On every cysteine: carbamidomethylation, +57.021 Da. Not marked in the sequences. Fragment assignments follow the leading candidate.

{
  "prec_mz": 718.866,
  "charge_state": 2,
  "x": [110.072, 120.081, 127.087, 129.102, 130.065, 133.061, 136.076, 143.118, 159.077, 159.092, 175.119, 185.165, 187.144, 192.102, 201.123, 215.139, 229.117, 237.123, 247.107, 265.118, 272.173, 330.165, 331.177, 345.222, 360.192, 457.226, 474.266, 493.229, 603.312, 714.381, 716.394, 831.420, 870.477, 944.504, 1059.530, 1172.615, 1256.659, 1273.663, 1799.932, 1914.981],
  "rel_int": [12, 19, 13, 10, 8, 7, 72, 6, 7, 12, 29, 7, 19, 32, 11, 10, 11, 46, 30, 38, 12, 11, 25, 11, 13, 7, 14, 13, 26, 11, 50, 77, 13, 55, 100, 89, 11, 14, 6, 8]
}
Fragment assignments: [(1059.53, "y(9)"), (1172.62, "y(10)"), (831.42, "y(7)"), (136.08, "Imm-Y"), (944.50, "y(8)"), (716.39, "y(6)"), (237.12, "a(2)"), (265.12, "b(2)"), (247.11, "b(2)-H2O"), (175.12, "y(1)"), (603.31, "y(5)"), (187.14, "TL-CO internal"), (1273.66, "y(11)"), (474.27, "y(4)"), (360.19, "b(3)-H2O"), (493.23, "b(4)"), (330.17, "TLD internal"), (229.12, "LD internal"), (201.12, "LD-CO internal"), (345.22, "y(3)"), (215.14, "TL internal"), (457.23, "LDLD internal")]
Suggested sequence: YTLDLDLEEAVR [very strong]
PTMs: none | Elemental formula: C63H101N15O23 | Calculated monoisotopic mass: 1435.7195 Da | Bond coverage: 10 of 11 | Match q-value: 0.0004 | From protein: Chaperone protein DnaJ (dnaJ, Q9HV44) | Measured neutral mass: 1435.717 Da

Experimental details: The specimen is from Pseudomonas aeruginosa BWHPSA046. Sample conditions: strain: PAO1; material: total cell lysate; extract: streptavidin enrichment of desthiobiotin-clicked proteins. The digesting enzyme was trypsin. Note that the instrument was Q Exactive Plus. Peaks come from MaxQuant's processed lists, in which most multiply charged fragments are given as 1+.